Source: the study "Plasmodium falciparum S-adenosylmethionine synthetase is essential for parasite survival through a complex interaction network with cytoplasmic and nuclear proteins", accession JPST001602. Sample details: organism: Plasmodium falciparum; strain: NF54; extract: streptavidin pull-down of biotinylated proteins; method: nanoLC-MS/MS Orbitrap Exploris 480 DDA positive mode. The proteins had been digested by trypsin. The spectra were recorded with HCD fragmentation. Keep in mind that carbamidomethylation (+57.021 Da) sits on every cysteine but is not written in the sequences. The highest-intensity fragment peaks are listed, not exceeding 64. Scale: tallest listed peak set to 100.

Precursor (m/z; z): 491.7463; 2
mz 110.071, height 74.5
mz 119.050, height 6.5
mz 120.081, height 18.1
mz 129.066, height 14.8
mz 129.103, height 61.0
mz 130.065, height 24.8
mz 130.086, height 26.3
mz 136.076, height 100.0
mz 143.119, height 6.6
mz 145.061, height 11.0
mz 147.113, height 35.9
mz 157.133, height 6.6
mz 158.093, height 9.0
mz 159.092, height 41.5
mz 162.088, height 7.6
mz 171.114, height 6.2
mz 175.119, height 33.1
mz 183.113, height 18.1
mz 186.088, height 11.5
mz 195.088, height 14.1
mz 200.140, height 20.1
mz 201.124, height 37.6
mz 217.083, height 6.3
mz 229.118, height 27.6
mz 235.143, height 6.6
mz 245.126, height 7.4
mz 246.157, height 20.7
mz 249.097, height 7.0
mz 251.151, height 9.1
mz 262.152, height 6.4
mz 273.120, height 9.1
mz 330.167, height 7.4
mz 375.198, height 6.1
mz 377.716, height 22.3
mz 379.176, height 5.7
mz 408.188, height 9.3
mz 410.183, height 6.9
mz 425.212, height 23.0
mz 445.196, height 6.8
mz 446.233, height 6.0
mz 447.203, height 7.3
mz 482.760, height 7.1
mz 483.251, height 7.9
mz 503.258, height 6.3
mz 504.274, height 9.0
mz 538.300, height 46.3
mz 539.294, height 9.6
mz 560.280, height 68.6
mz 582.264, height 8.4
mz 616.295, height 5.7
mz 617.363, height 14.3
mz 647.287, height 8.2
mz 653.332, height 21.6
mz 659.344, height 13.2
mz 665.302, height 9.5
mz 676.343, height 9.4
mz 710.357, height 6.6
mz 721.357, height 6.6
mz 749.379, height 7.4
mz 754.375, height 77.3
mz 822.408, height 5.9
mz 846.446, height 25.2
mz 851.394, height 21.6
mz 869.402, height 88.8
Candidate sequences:
1. IDTDLYSR, confident
Modified residues: none | Formula: C42H67N11O16 | Monoisotopic mass: 981.4767 Da | Precursor error: +1.3 ppm | Backbone bonds with an ion: 7 of 7 | Neutral mass: 981.478 Da
Peak assignments:
mz 110.071, height 74.5, assignment none
mz 119.050, height 6.5, assignment none
mz 120.081, height 18.1, assignment none
mz 129.066, height 14.8, assignment none
mz 129.103, height 61.0, assignment none
mz 130.065, height 24.8, assignment none
mz 130.086, height 26.3, assignment none
mz 136.076, height 100.0, assignment imm(Y)
mz 143.119, height 6.6, assignment none
mz 145.061, height 11.0, assignment none
mz 147.113, height 35.9, assignment none
mz 157.133, height 6.6, assignment none
mz 158.093, height 9.0, assignment y1-NH3+
mz 159.092, height 41.5, assignment none
mz 162.088, height 7.6, assignment none
mz 171.114, height 6.2, assignment none
mz 175.119, height 33.1, assignment y1+
mz 183.113, height 18.1, assignment none
mz 186.088, height 11.5, assignment none
mz 195.088, height 14.1, assignment none
mz 200.140, height 20.1, assignment none
mz 201.124, height 37.6, assignment a2+
mz 217.083, height 6.3, assignment internal DT
mz 229.118, height 27.6, assignment b2+
mz 235.143, height 6.6, assignment none
mz 245.126, height 7.4, assignment y2-NH3+
mz 246.157, height 20.7, assignment none
mz 249.097, height 7.0, assignment none
mz 251.151, height 9.1, assignment none
mz 262.152, height 6.4, assignment y2+
mz 273.120, height 9.1, assignment none
mz 330.167, height 7.4, assignment b3+
mz 375.198, height 6.1, assignment none
mz 377.716, height 22.3, assignment none
mz 379.176, height 5.7, assignment none
mz 408.188, height 9.3, assignment y3-NH3+
mz 410.183, height 6.9, assignment none
mz 425.212, height 23.0, assignment y3+
mz 445.196, height 6.8, assignment b4+
mz 446.233, height 6.0, assignment none
mz 447.203, height 7.3, assignment none
mz 482.760, height 7.1, assignment none
mz 483.251, height 7.9, assignment none
mz 503.258, height 6.3, assignment none
mz 504.274, height 9.0, assignment none
mz 538.300, height 46.3, assignment y4+
mz 539.294, height 9.6, assignment none
mz 560.280, height 68.6, assignment none
mz 582.264, height 8.4, assignment none
mz 616.295, height 5.7, assignment none
mz 617.363, height 14.3, assignment none
mz 647.287, height 8.2, assignment none
mz 653.332, height 21.6, assignment y5+
mz 659.344, height 13.2, assignment none
mz 665.302, height 9.5, assignment none
mz 676.343, height 9.4, assignment none
mz 710.357, height 6.6, assignment none
mz 721.357, height 6.6, assignment none
mz 749.379, height 7.4, assignment none
mz 754.375, height 77.3, assignment y6+
mz 822.408, height 5.9, assignment none
mz 846.446, height 25.2, assignment none
mz 851.394, height 21.6, assignment y7-H2O+
mz 869.402, height 88.8, assignment y7+
Likely co-fragmented peptide: NAHSATTWSGQYVGGAEAR (4+, m/z 491.48): b2+ 186.09, y2+ 246.16, y3+ 375.20, b4+ 410.18, y4+ 446.23, y5+ 503.26, y6+ 560.28, b6+ 582.26, y7+ 659.34, y8+ 822.41